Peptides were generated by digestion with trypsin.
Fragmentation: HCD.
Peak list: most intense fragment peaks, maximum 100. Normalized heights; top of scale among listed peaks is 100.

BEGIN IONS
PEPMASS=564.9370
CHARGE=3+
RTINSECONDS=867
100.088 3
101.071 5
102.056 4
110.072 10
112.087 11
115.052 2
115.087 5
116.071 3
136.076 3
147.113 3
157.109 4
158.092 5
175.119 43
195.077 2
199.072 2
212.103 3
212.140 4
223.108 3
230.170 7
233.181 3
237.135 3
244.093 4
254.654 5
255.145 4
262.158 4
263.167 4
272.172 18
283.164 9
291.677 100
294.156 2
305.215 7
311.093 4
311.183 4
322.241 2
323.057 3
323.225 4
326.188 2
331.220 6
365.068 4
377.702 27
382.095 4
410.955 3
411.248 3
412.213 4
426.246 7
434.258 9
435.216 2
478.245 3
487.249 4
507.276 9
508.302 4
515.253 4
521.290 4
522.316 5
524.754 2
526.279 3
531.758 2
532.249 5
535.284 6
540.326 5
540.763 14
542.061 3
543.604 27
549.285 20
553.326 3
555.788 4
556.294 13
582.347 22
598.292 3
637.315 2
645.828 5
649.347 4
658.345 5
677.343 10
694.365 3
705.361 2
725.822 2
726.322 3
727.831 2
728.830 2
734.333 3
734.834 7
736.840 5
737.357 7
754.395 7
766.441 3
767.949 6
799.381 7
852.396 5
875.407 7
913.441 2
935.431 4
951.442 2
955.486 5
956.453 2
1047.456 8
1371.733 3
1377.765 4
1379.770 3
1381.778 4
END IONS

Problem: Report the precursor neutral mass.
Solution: 1691.789 Da, found by subtracting 1.00728 from the m/z and multiplying the difference by 3.

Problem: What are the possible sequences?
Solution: (tmtpro)-EDQM(ox)DGDGPRPR
How sure: confident, 99%

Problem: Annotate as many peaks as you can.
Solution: y5^2+ = 291.677; y1 = 175.119; precursor-CH4SO^3+ = 543.604; y7^2+ = 377.702; y5 = 582.347; b2 = 549.285; y2 = 272.172; immonium R-NH3 = 112.087; b3 = 677.343; b1 = 434.258; y5-NH3^2+ = 283.164; b7-CH4SO = 1047.456; b5-CH4SO = 875.407; y7 = 754.395; cleaved tag = 305.215; immonium Q = 101.071; y4-NH3^2+ = 254.654; y8-NH3 = 852.396; y1-NH3 = 158.092; a2 = 521.290; immonium E = 102.056; y4-NH3 = 508.302; a3 = 649.347; y2-NH3 = 255.145; y4^2+ = 263.167; y1-H2O = 157.109; internal DQ = 244.093; internal GPR = 311.183; y3-NH3 = 411.248; y8^2+ = 435.216

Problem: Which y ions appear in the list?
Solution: y1, y2, y4, y5, y7 and y8.

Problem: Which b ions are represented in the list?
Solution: b1, b2 and b3.